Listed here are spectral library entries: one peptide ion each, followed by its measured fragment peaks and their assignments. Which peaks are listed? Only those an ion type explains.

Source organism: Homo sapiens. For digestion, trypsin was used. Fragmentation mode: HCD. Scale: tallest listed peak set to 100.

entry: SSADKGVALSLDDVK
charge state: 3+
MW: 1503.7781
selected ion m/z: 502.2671
m/z;rel. int.;ion
129.103;63;y1-H2O
130.087;18;y1-NH3
147.077;40;a2
147.113;36;y1
157.061;11;b2-H2O
157.134;15;int(AL-CO)
173.129;49;int(LS-CO)
175.072;29;b2
183.113;6;int(LS-H2O)
185.129;5;int(AL)
201.124;22;int(LS)
228.098;6;b3-H2O
228.171;14;y2-H2O
229.119;5;int(LD)
244.129;10;int(DK)
246.182;89;y2
315.167;4;int(ADK)
316.150;6;int(SLD)
344.146;19;int(LDD)
356.230;11;int(KGVA)
361.137;7;b4
361.209;17;y3
372.187;6;int(ADKG)
431.178;23;int(SLDD)
476.236;35;y4
489.231;7;b5
528.243;5;b6-H2O
546.258;8;b6
589.320;33;y5
645.320;17;b7
658.344;6;y6-H2O
676.353;100;y6
688.363;4;a8
716.359;42;b8
771.424;4;y7-H2O
789.437;14;y7
860.472;13;y8
1016.562;7;y10
Certainty: 99%

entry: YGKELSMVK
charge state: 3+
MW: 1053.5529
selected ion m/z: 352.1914
m/z;rel. int.;ion
129.103;66;y1-H2O
130.087;20;y1-NH3
136.076;100;Y immonium
147.113;25;y1
186.124;15;int(GK)
191.084;7;int(SM-CO)
219.080;10;int(SM)
221.092;2;b2
228.171;4;y2-H2O
246.182;19;y2
297.156;5;int(GKE-H2O)
312.156;4;int(ELS-H2O)
315.166;5;int(GKE)
318.149;1;int(SMV)
330.164;2;int(ELS)
332.162;5;b3-NH3
349.187;4;b3
377.222;8;y3
409.229;1;y7-NH3(2+)
428.250;2;int(GKEL)
446.245;2;y4-H2O
460.218;2;b4-H2O
461.204;5;b4-NH3
464.255;14;y4
478.230;4;b4
577.340;6;y5
688.372;5;y6-H2O
706.382;12;y6
Certainty: 99%

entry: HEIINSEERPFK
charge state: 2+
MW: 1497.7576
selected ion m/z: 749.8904
m/z;rel. int.;ion
110.072;56;H immonium
129.102;4;y1-H2O
239.115;29;a2
249.099;24;b2-H2O
267.110;100;b2
315.168;6;int(INS)
362.184;48;b3-H2O
380.194;48;b3
391.236;10;y3
465.280;4;a4
493.279;20;b4
547.337;5;y4
676.378;20;y5
676.837;6;b11(2+)
677.344;6;b11(2+) M+1
681.358;22;y11(2+)
740.885;24;precursor-H2O(2+)
892.449;10;y7
1006.501;56;y8
1119.580;64;y9
1215.655;8;y10-NH3
1232.671;89;y10
1361.727;30;y11
Certainty: 99%